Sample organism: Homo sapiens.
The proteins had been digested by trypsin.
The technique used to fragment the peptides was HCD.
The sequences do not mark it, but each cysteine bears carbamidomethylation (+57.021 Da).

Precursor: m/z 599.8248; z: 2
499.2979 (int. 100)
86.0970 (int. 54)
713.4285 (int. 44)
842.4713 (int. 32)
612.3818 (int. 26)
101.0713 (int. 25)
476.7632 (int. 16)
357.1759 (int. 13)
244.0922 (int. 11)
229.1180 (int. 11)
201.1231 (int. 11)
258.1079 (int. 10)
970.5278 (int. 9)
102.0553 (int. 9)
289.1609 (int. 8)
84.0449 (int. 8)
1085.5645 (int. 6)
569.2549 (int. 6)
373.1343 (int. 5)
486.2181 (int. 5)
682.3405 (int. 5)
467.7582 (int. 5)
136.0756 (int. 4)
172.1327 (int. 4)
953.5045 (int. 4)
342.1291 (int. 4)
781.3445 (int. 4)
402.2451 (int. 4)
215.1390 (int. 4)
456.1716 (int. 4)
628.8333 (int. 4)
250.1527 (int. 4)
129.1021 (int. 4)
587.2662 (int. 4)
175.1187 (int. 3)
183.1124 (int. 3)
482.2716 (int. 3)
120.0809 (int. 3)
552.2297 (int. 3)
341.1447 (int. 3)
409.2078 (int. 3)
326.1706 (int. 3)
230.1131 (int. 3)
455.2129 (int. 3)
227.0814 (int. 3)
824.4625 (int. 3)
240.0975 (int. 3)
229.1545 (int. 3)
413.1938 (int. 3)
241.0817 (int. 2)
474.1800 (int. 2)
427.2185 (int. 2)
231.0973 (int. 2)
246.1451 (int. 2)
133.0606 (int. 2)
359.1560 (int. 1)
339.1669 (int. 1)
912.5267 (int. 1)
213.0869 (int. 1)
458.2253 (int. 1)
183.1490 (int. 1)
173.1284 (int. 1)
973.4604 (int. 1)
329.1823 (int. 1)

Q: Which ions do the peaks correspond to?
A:
84.0449 → imm(Q-NH3)
86.0970 → imm(L/I)
101.0713 → imm(Q)
175.1187 → y1
201.1231 → a2
213.0869 → internal Q(+0.98)T-H2O
215.1390 → internal TL
229.1180 → b2
230.1131 → internal QQ(+0.98)-CO
231.0973 → internal Q(+0.98)T
244.0922 → internal DQ
250.1527 → y5++
258.1079 → internal QQ(+0.98)
289.1609 → y3
329.1823 → a3
339.1669 → b3-H2O
341.1447 → internal QQ(+0.98)T-H2O
357.1759 → b3
359.1560 → internal QQ(+0.98)T
373.1343 → internal DQQ(+0.98)
402.2451 → y4
458.2253 → a4
474.1800 → internal DQQ(+0.98)T
476.7632 → y9-H2O++
482.2716 → y5-NH3
486.2181 → b4
499.2979 → y5
569.2549 → b5-H2O
587.2662 → b5
612.3818 → y6
682.3405 → b6-H2O
713.4285 → y7
824.4625 → y8-H2O
842.4713 → y8
953.5045 → y9-NH3
970.5278 → y9
1085.5645 → y10

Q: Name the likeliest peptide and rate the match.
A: LDQQ(+0.98)TLPLGGR
Conf.: 0.99